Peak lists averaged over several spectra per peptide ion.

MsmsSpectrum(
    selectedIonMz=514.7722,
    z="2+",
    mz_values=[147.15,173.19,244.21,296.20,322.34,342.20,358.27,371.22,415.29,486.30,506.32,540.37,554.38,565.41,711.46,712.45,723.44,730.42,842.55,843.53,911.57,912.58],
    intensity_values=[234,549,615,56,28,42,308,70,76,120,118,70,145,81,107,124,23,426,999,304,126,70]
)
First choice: VSLDGQANPK (confidence 99%)
Modified residues: none
Monoisotopic mass: 1027.5298 Da
Residues the ladder does not order: V1-S2, L3-D4, G5-A7
Marked peaks:
147.15 → y(1)
244.21 → y(2)
358.27 → y(3)
415.29 → b(4)
540.37 → y(5)-17
711.46 → y(7)-18
712.45 → y(7)-17
842.55 → y(8)
843.53 → y(8)+i
911.57 → y(9)-18

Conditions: This one is from Zea mays. Fragmentation = HCD. Fragments were measured at unit resolution, so match them within 0.5 m/z.